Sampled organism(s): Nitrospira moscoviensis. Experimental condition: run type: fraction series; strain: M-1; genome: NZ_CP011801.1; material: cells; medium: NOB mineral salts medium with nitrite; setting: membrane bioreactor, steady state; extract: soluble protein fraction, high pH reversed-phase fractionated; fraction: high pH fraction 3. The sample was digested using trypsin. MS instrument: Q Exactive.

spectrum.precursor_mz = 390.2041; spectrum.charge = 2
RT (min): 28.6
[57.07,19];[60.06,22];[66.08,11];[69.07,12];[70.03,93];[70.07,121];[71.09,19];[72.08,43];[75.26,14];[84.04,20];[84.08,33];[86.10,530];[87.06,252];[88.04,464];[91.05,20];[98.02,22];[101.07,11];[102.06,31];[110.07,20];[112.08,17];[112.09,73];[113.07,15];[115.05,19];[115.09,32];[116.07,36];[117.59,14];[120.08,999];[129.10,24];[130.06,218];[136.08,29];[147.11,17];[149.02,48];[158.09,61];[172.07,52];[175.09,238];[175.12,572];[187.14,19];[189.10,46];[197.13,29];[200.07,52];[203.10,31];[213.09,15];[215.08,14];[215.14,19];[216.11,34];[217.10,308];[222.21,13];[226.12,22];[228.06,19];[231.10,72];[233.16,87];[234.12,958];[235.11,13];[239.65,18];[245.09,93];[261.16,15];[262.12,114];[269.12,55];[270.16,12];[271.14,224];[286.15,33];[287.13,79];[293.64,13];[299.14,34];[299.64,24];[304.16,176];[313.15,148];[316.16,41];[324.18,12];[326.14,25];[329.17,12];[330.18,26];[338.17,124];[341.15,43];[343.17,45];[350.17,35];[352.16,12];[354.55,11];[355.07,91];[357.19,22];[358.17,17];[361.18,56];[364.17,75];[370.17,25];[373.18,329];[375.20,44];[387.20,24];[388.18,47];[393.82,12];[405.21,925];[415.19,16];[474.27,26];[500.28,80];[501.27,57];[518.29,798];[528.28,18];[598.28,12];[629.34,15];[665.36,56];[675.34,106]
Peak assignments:
175.12	y1
304.16	y2
375.20	y3
405.21	b4
158.09	y1-NH3
286.15	y2-H2O
287.13	y2-NH3
357.19	y3-H2O
358.17	y3-NH3
387.20	b4-H2O
84.04	imm E-H2O
86.10	imm L/I
102.06	imm E
112.09	imm R-NH3
120.08	imm F
First choice: FGLSAER (55%)
Observed mass: 778.394 Da